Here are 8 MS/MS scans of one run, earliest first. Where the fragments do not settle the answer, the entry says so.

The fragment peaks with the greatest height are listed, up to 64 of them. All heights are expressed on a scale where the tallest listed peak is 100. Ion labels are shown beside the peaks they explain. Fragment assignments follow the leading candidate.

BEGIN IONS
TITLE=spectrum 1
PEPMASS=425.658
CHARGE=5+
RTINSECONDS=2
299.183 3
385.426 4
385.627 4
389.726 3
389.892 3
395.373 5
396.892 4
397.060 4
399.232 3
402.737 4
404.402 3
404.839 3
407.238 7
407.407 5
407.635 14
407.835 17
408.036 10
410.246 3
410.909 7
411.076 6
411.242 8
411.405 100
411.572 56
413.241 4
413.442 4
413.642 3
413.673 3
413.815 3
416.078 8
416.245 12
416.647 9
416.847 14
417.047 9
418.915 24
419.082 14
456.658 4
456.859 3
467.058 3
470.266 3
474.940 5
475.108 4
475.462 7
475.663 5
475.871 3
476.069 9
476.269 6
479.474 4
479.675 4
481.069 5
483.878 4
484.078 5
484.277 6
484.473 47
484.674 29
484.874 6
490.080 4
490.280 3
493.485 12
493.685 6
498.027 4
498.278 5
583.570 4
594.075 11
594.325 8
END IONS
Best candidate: no confident match

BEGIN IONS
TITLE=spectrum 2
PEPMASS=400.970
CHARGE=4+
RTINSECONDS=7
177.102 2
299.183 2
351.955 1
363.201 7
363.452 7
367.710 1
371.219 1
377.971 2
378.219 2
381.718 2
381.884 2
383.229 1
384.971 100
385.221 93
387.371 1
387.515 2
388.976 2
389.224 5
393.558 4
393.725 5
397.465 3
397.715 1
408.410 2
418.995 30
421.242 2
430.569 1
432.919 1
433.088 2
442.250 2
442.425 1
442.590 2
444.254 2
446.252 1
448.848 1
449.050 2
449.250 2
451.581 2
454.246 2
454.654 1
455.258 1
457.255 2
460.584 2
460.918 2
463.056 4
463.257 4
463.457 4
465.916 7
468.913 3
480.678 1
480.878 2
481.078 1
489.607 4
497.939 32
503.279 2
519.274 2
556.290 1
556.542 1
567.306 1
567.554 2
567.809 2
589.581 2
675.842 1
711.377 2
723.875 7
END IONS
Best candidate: unknown

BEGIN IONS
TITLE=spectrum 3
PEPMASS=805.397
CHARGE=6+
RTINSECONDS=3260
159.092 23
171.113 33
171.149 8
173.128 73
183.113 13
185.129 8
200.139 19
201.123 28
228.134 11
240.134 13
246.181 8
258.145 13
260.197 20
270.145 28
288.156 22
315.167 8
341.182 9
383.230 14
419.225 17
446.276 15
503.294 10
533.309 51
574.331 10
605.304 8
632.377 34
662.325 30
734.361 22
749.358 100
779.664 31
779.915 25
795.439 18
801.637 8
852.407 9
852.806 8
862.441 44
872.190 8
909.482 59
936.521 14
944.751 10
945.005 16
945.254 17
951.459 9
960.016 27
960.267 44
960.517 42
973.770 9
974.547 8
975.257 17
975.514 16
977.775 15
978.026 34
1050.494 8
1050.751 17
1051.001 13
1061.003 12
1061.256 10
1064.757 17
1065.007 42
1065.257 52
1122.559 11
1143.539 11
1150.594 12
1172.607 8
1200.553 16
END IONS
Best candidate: no reliable match

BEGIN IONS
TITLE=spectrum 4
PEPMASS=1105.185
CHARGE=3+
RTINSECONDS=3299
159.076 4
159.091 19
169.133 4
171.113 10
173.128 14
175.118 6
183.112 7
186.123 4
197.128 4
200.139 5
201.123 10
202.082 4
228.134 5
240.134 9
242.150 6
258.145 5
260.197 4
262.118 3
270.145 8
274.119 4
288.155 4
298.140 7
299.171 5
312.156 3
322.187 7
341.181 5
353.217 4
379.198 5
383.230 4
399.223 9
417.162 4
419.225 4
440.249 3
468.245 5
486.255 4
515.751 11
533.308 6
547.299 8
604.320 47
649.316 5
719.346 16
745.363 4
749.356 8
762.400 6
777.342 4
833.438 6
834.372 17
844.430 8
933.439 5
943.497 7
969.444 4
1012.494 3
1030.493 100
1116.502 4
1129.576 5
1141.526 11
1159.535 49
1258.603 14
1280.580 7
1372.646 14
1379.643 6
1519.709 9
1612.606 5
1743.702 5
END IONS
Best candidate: no confident match
Seems to contain ions of: LGLDSLYAGC[+57.0215]TEVTGEEFNVEPVDDGPGAFR [z=3] - b2 171.113, y1 175.118, y2 322.187, b4 399.223, b5 486.255, y5 547.299, y6 604.320, y7 719.346, b7 762.400, b8 833.438, y8 834.372, y9 933.439, y10 1030.493, y11 1159.535, y12 1258.603, b12 1280.580, y13 1372.646, b13 1379.643, y14 1519.709

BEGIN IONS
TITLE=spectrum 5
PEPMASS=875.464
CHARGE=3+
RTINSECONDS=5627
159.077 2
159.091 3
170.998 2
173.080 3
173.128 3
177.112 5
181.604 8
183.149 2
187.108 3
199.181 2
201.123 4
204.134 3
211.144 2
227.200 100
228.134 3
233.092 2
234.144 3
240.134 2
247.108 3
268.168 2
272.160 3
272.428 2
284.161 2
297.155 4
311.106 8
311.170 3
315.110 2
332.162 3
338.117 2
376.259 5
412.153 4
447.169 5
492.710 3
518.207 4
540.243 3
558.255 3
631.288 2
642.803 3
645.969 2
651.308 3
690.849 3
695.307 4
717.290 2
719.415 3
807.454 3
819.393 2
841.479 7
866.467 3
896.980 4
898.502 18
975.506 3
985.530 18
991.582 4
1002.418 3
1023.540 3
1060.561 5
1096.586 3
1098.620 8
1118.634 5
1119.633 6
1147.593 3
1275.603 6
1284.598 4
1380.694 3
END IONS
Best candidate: no peptide assigned

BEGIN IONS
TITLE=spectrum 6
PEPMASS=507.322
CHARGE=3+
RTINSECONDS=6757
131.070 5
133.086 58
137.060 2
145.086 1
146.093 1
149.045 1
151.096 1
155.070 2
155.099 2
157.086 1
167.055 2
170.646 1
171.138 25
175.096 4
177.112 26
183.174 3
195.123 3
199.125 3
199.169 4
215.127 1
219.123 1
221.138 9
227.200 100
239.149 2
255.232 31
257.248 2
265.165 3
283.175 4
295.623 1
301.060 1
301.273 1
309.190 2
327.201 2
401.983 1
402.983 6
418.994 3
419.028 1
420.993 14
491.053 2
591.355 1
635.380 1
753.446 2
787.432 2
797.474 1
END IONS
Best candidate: no reliable match

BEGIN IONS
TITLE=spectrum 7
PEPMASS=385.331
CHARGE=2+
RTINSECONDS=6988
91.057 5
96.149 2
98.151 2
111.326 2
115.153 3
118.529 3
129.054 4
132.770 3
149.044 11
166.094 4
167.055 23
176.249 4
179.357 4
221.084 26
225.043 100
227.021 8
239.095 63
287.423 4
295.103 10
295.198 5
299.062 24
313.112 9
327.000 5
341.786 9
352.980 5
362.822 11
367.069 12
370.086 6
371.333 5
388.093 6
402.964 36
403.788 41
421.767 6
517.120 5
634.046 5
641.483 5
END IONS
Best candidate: unassigned

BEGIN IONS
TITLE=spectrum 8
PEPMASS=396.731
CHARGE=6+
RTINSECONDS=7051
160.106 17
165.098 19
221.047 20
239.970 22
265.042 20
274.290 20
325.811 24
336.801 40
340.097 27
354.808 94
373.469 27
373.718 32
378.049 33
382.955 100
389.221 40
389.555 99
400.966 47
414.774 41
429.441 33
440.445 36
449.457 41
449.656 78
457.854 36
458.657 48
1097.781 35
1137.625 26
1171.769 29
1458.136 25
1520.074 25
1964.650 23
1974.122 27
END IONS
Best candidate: no confident match

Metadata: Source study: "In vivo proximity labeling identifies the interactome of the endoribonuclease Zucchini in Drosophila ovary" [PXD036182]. Source organism: Drosophila melanogaster. Experimental condition: material: ovary; genotype: transgenic Zucchini-TurboID; treatment: bait: Zucchini-TurboID; extract: streptavidin-enriched biotinylated peptides. Proteolysis: trypsin. The fragmentation method was HCD, and the measurements were made on Orbitrap Eclipse.